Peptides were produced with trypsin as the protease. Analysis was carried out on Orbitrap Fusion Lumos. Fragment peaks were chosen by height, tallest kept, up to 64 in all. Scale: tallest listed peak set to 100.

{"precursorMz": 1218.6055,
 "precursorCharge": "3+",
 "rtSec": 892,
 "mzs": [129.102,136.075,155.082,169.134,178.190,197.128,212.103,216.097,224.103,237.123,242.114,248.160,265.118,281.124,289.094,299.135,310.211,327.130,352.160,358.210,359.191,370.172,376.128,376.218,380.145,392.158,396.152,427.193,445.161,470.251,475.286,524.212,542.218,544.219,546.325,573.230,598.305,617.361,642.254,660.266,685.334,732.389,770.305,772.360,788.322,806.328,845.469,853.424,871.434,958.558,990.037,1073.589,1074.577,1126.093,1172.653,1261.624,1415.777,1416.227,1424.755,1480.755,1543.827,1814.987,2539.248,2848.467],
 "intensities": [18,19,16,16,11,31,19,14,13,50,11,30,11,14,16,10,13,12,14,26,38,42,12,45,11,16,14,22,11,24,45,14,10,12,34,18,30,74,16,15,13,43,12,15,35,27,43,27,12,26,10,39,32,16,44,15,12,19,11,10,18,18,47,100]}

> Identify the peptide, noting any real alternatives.
TYDGPGSQPVIC(+57.02)QSSVYGTLENKVDILDAAVQTK, 99%

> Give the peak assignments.
  129.102 y1-H2O
  136.075 imm. Y
  155.082 internal-GP
  169.134 internal-PV-CO
  197.128 internal-PV
  212.103 internal-GPG
  216.097 internal-SQ
  224.103 internal-PGS-H2O
  237.123 a2
  242.114 internal-PGS
  248.160 y2
  265.118 b2
  289.094 internal-C(+57.02)Q
  299.135 internal-GPGS
  310.211 internal-PVI
  327.130 internal-DGPG
  358.210 y3-H2O
  359.191 y3-NH3
  370.172 internal-PGSQ
  376.128 internal-C(+57.02)QS
  376.218 y3
  380.145 b3
  475.286 y4
  546.325 y5
  573.230 b6-H2O
  598.305 internal-PVIC(+57.02)Q
  617.361 y6
  660.266 b7-H2O
  685.334 internal-PVIC(+57.02)QS
  732.389 y7
  788.322 b8-H2O
  806.328 b8
  845.469 y8
  958.558 y9
  1073.589 y10
  1126.093 y21²⁺
  1172.653 y11
  1261.624 y23-NH3²⁺
  1416.227 y26-NH3²⁺
  1424.755 y26²⁺
  1543.827 y14
  1814.987 y17
  2539.248 y23
  2848.467 y26

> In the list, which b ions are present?
b2, b3 and b8.